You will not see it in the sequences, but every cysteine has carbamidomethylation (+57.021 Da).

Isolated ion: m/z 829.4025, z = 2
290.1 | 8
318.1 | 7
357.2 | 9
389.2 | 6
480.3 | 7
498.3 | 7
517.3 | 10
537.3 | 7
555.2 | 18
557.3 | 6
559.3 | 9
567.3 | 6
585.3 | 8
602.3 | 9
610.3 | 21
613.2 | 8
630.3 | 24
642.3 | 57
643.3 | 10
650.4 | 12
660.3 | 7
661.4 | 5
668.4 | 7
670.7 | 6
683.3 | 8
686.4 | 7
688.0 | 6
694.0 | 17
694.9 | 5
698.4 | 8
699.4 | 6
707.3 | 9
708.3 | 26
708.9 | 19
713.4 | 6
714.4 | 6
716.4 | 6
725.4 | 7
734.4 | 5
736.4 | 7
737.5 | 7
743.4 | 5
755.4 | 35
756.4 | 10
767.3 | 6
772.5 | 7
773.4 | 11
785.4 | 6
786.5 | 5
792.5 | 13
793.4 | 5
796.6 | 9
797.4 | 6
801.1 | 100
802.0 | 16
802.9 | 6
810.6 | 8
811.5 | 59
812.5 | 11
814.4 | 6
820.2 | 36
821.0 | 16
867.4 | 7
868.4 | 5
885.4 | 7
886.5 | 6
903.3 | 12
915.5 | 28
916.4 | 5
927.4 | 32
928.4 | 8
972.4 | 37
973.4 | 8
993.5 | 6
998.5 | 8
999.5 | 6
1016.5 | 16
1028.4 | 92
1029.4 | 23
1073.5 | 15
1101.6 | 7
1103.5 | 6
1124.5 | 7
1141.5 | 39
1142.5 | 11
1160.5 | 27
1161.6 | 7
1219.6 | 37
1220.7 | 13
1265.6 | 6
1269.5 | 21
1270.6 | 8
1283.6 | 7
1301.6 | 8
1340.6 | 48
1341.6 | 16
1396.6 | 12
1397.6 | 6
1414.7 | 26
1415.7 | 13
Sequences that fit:
1. WMAQITTAISCFTK [0.90]
Mods: only the fixed ones | Calculated monoisotopic mass: 1656.8004 Da | Matched intensity: 43% | Bonds covered: 9 of 13 | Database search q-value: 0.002 | Residues the ladder does not order: T7-A8, C11-K14
Peak annotations:
  1028.4 y9+
  642.3 y5+
  1340.6 y12+
  1141.5 y10+
  820.2 precursor-H2O++
  755.4 y6+
  927.4 y8+
  630.3 b5+
  1029.4 y9+ isotope
  1269.5 y11+
  555.2 y4+
  1016.5 b9+
  1341.6 y12+ isotope
  903.3 b8+
  1142.5 y10+ isotope
  756.4 y6+ isotope
  643.3 y5+ isotope
  517.3 b4+
  602.3 a5+
  290.1 a2+
  613.2 b5-NH3+
  998.5 b9-H2O+
  1270.6 y11+ isotope
  928.4 y8+ isotope
  318.1 b2+
  537.3 y4-H2O+
  885.4 b8-H2O+
  736.4 y13++
  1124.5 y10-NH3+
  714.4 b6-NH3+
  713.4 b6-H2O+
  1103.5 b10+
  389.2 b3+
  814.4 b7-H2O+

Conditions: Sample conditions: run type: standard; material: synthetic tryptic peptide pool. Instrument and fragmentation method: Orbitrap Fusion ETD, CID. Fragment m/z values are accurate only to about 0.5. Source: synthetic peptides.